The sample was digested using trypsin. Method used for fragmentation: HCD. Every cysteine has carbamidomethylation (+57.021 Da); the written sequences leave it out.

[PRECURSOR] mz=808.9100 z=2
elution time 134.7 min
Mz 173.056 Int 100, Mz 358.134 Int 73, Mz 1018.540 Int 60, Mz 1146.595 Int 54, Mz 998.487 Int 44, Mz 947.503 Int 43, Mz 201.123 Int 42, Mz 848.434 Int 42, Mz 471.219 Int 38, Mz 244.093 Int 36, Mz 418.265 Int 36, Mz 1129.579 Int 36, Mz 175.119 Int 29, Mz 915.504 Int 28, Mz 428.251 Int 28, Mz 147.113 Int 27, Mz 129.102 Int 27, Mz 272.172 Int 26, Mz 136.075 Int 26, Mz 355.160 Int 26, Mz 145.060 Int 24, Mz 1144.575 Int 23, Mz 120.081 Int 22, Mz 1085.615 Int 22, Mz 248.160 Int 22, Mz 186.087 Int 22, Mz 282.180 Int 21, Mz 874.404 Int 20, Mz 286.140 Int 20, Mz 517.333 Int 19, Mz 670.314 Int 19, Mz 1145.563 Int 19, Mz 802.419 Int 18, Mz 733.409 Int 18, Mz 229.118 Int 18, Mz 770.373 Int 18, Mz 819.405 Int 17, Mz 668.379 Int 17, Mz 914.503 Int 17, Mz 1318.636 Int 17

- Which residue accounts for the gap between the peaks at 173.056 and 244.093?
  Gap 71.037: alanine (A), residue mass 71.037.

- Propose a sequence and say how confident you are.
  (carb)-EANIQAVDSEVGLTK (confidence 0.99)

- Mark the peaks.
  129.102 y1-H2O | 145.060 a1 | 147.113 y1 | 173.056 b1 | 186.087 AN internal | 201.123 EV-CO internal | 229.118 EV internal | 244.093 b2 | 248.160 y2 | 286.140 AVD internal | 358.134 b3 | 418.265 y4 | 471.219 b4 | 517.333 y5 | 670.314 b6 | 733.409 y7 | 848.434 y8 | 947.503 y9 | 1018.540 y10 | 1129.579 y11-NH3 | 1146.595 y11

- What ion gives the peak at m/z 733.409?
  m/z 733.409 is y7: the last 7 residues (SEVGLTK), charge 1+.

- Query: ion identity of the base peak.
  The ion b1 accounts for m/z 173.056: the first residue (E), charge 1+.

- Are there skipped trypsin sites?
  The peptide contains none.